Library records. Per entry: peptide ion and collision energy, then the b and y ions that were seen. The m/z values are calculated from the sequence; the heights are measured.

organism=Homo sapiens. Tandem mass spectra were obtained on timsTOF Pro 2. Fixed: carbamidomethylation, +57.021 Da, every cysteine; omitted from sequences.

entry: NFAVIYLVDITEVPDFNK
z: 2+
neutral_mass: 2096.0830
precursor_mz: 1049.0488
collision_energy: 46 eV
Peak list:
848.41 (100) y7
949.46 (93) y8
620.30 (84) y5
545.31 (80) b5
1035.55 (70) b9
1276.64 (57) y11
432.22 (56) b4
523.25 (55) y4
1177.57 (54) y10
1249.68 (54) b11
333.16 (53) b3
1389.73 (49) y12
1062.55 (37) y9
1552.79 (35) y13
1477.79 (32) b13
920.52 (30) b8
1378.73 (30) b12
719.37 (26) y6
1148.64 (18) b10
821.46 (13) b7
708.37 (6) b6

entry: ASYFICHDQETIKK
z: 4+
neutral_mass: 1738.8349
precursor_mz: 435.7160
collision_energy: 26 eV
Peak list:
636.32 (100) y10^2
489.34 (93) y4
579.78 (89) y9^2
709.86 (73) y11^2
861.47 (48) y7
998.53 (40) y8
746.44 (21) y6
1158.56 (20) y9

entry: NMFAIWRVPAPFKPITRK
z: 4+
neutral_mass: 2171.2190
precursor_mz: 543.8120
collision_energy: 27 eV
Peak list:
307.70 (100) y5^2
460.23 (87) b7^2
493.81 (69) y8^2
577.86 (56) y10^2
614.40 (55) y5
1253.77 (49) y11
889.56 (48) y7
517.35 (36) y4
742.49 (21) y6

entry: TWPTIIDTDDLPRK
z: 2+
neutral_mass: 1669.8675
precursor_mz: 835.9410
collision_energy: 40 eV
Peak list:
288.13 (100) b2
827.43 (70) b7
1383.75 (66) y12
400.27 (62) y3
385.19 (44) b3
1185.65 (40) y10
513.35 (39) y4
959.48 (38) y8
1072.56 (7) y9
1271.62 (7) b11
1043.50 (5) b9

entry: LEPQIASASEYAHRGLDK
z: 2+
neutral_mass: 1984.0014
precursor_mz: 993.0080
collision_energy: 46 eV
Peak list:
262.14 (100) y2
581.33 (70) b5
959.51 (60) y8
468.25 (55) b4
1175.58 (46) y10
725.41 (40) y6
810.44 (36) b8
652.37 (35) b6
1404.69 (34) y13
796.44 (14) y7

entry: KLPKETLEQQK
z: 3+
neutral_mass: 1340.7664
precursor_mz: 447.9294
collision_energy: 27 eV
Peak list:
550.80 (100) y9^2
275.17 (99) y2
403.23 (98) y3
373.71 (91) y6^2
502.27 (83) y8^2
532.27 (73) y4
242.19 (68) b2
645.36 (66) y5
746.40 (65) y6
607.34 (54) y10^2
697.42 (50) b6
339.24 (48) b3
939.55 (38) b8
875.45 (35) y7
598.34 (23) b10^2
1100.59 (20) y9
1003.54 (19) y8
470.28 (7) b8^2

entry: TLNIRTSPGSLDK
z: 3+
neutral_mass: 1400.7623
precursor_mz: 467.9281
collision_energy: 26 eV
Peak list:
594.32 (100) y11^2
537.30 (25) y10^2
480.76 (24) y9^2
786.45 (19) b7
262.14 (18) y2
519.28 (16) y5
462.26 (15) y4
804.41 (14) y8
375.22 (13) y3
616.33 (13) y6
650.86 (11) y12^2
1187.64 (11) y11
598.37 (11) b5
703.36 (8) y7
1027.55 (5) b10